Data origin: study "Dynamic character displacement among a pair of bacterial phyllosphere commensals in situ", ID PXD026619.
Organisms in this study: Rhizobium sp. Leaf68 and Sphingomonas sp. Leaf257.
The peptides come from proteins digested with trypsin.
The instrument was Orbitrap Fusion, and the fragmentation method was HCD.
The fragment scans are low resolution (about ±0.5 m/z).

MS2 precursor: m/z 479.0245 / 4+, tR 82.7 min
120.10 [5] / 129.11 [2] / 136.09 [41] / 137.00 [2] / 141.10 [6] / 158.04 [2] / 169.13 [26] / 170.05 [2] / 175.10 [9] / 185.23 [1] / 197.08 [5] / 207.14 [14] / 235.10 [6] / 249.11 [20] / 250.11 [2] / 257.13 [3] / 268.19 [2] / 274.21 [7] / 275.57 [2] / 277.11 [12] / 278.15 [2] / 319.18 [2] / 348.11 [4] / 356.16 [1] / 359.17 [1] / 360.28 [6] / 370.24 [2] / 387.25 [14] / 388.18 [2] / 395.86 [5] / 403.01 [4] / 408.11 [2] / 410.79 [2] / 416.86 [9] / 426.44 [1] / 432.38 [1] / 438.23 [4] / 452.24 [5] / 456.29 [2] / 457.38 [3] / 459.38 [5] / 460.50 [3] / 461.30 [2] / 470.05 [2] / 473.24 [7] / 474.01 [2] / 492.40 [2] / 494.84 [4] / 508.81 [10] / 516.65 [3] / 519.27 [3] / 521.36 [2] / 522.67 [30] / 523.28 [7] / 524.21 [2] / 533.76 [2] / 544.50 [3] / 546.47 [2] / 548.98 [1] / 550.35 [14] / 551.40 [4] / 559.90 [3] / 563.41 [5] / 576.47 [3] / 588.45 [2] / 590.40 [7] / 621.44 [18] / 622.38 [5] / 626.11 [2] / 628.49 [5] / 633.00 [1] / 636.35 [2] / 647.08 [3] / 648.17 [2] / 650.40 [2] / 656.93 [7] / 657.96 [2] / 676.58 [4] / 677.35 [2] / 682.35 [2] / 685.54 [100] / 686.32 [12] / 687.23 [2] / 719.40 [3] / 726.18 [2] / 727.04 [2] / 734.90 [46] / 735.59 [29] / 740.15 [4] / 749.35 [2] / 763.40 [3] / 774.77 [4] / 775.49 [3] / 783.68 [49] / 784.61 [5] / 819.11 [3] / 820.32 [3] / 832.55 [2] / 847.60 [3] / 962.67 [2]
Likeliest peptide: IYAPVGGHRDLLAYLVR (confidence 99%)
PTMs: none
Formula: C89H141N25O22
Matched intensity: 58%
Precursor neutral mass: 1912.069 Da
Peak annotations: 685.54 (y12++); 783.68 (y14++); 734.90 (y13++); 136.09 (immonium Y); 522.67 (y14+++); 249.11 (a2); 621.44 (y5); 550.35 (y4); 387.25 (y3); 277.11 (b2); 175.10 (y1); 656.93 (y11++); 590.40 (b11++); 274.21 (y2); 622.38 (y5 iso1); 628.49 (y10++); 551.40 (y4 iso1); 348.11 (b3); 819.11 (y15++); 559.90 (y9++); 847.60 (y7); 257.13 (y2-NH3); 533.76 (b10++); 370.24 (y3-NH3); 388.18 (y3 iso1)